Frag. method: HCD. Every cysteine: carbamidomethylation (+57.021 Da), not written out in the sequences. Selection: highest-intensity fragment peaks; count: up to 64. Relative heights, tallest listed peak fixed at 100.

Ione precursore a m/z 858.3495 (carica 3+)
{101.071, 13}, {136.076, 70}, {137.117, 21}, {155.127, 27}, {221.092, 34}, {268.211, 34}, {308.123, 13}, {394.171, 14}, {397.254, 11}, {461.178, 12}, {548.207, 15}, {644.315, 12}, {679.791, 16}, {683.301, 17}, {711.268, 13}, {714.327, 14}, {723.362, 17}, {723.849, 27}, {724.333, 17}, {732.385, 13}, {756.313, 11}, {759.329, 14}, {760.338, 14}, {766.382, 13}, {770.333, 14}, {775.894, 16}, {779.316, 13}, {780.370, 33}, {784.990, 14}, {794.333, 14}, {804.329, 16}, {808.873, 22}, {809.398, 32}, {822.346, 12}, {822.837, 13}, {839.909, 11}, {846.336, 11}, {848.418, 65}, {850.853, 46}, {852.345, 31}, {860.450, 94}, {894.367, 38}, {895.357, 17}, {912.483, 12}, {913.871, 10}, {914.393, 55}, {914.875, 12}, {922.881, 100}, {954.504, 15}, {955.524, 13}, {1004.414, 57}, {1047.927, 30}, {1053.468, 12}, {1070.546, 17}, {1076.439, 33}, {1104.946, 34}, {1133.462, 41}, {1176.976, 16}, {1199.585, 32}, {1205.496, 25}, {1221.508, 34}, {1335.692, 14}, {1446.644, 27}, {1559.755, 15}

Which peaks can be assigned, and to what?
922.88 (y22++), 136.08 (Y immonium), 1004.41 (y23++), 914.39 (y10+), 850.85 (y20++), 1133.46 (y27++), 894.37 (y21++), 1104.95 (y26++), 221.09 (b2+), 1221.51 (y13+), 1076.44 (y25++), 852.35 (p-H2O+++), 1047.93 (y24++), 1205.50 (y29++), 1176.98 (y28++), 679.79 (y14++), 548.21 (b7-H2O+), 770.33 (y8+), 784.99 (y28+++), 308.12 (b3+), 711.27 (b8-H2O+), 822.35 (y19++), 461.18 (b6-H2O+), 756.31 (y17-H2O++), 913.87 (y22-H2O++)

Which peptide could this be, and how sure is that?
YGSGGGSYGSGGGGGGHGSYGSGSSSGGYR
How sure: 0.99